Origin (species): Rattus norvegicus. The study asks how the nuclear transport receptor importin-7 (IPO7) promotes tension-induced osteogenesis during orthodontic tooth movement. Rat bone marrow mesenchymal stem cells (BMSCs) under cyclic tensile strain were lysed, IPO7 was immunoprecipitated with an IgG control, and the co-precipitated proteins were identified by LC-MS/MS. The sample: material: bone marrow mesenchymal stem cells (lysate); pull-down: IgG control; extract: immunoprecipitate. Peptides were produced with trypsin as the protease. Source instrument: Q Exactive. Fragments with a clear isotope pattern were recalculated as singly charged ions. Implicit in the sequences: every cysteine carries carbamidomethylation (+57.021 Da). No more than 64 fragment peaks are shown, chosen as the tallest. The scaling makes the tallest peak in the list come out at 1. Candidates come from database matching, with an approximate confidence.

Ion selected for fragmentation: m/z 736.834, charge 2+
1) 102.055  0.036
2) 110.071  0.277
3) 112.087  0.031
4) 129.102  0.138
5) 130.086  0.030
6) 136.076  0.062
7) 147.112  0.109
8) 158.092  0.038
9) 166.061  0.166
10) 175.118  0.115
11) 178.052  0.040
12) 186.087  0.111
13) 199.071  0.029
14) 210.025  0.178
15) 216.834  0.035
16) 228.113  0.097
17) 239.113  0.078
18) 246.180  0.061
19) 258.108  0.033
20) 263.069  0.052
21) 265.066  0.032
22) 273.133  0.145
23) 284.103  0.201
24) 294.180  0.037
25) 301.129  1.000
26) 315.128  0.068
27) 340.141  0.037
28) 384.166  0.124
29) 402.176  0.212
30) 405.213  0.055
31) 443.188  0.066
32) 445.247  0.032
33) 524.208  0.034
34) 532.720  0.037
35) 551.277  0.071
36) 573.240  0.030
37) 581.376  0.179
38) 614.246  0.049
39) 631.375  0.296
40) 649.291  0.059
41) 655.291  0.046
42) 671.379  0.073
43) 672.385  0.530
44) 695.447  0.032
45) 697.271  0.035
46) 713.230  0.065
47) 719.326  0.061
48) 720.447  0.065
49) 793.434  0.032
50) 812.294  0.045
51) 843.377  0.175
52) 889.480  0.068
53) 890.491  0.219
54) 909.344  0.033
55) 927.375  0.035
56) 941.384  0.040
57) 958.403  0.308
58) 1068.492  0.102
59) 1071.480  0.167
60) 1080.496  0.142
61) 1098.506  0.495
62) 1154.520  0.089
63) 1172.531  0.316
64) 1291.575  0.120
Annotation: 102.055 imm(E); 110.071 imm(H); 129.102 y1-H2O; 130.086 y1-NH3; 136.076 imm(Y); 147.112 y1; 239.113 internal HT; 246.180 y2; 273.133 a2; 301.129 b2; 384.166 b3-H2O; 402.176 b3; 614.246 b10(2+); 649.291 y5; 843.377 y7; 941.384 y8-NH3; 958.403 y8; 1071.480 y9; 1154.520 y10-H2O; 1172.531 y10; 1291.575 y11-H2O
Rank 1: YHTIN[Deamidated]GHNCEVK (confidence 99%)
PTMs: deamidation on N5
Chemical formula: C62H93N19O21S
Intensity explained: 46%
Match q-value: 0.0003
Order not shown by the fragments: Y1-H2, G6-H7, N8-E10